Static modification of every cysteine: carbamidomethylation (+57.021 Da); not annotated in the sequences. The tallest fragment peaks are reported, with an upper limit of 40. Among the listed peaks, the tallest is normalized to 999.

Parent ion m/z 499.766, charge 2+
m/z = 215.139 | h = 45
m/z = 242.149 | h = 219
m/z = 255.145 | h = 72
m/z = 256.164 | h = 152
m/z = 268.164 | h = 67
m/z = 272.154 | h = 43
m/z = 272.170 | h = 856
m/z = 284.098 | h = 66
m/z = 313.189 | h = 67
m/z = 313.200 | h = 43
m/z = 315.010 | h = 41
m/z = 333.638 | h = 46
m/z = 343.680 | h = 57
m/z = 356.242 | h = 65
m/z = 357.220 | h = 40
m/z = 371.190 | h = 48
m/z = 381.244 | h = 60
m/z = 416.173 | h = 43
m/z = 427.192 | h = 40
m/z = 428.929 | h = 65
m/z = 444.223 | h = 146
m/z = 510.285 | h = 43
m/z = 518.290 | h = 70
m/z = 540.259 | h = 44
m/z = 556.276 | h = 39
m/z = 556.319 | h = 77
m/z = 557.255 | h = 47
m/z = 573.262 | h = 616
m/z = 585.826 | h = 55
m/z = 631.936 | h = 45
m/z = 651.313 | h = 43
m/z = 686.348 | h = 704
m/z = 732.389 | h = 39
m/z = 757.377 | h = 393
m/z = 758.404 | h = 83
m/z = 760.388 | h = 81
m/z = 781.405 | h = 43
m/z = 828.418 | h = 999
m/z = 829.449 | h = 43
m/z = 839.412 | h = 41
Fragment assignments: {"828.418": "y8", "272.170": "y2", "686.348": "y6", "573.262": "y5", "757.377": "y7", "242.149": "b3", "256.164": "int. AAL", "444.223": "y4", "255.145": "y2-NH3", "313.189": "b4", "343.680": "y6++", "371.190": "int. ALEG", "427.192": "y4-NH3"}
Matches:
  AVAALEGDPR (near certain)
Monoisotopic mass: 997.5193 Da
Explained intensity: 76%
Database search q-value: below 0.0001
Species: Caulobacter vibrioides
Stretches of unproven order: A1-V2, G7-D8, P9-R10

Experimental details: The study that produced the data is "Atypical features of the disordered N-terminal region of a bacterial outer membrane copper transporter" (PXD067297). Source species: Caulobacter vibrioides NA1000. The sample: strain: NA1000; medium: PYE. Digestion protease: trypsin. MS instrument: timsTOF Pro.